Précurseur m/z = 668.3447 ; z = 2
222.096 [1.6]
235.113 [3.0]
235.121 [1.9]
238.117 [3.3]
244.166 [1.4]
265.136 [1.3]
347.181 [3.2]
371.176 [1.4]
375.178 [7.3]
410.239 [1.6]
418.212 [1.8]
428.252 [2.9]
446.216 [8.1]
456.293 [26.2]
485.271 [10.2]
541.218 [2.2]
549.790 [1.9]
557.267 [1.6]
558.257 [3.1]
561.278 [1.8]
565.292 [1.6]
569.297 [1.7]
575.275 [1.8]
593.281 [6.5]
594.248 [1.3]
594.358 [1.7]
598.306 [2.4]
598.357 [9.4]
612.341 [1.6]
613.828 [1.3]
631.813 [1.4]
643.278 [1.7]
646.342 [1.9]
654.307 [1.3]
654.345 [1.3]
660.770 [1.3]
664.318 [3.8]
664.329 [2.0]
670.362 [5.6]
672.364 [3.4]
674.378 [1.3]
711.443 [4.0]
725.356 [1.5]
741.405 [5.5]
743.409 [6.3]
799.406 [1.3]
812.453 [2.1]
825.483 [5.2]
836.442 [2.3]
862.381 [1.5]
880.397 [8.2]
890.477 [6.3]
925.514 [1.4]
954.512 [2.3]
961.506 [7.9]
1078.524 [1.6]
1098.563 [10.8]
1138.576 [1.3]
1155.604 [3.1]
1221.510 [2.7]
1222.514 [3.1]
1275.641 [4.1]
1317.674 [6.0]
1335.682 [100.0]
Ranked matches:
1) GT(-h2o)PHAFATDPLAR, probability 85%
Mass error: +1.3 ppm
Intensity explained: 64%
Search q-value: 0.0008
Source protein: DUF924 domain-containing protein (CCNA_02206, A0A0H3CA39)
Position in protein: 75-87
Taxon: Caulobacter vibrioides
Neutral mass: 1334.675 Da
Residues whose order the peaks leave open: G1-T2, T8-D9, P10-R13
Identified fragments: {"456.293": "y4", "672.364": "y6", "743.409": "y7", "890.477": "y8", "961.506": "y9", "1098.563": "y10", "549.790": "y10^2", "598.306": "y11^2", "238.117": "b3", "375.178": "b4", "446.216": "b5", "593.281": "b6", "664.318": "b7", "880.397": "b9", "654.345": "y6-H2O", "575.275": "b6-H2O", "862.381": "b9-H2O", "347.181": "a4", "1335.682": "precursor"}

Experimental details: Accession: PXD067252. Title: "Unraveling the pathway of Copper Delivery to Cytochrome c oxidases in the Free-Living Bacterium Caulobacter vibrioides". The analysed material came from Caulobacter vibrioides NA1000. Sample details: strain: NA1000; material: whole cells. Peptides were generated by digestion with trypsin. What were the spectra measured on? timsTOF Pro.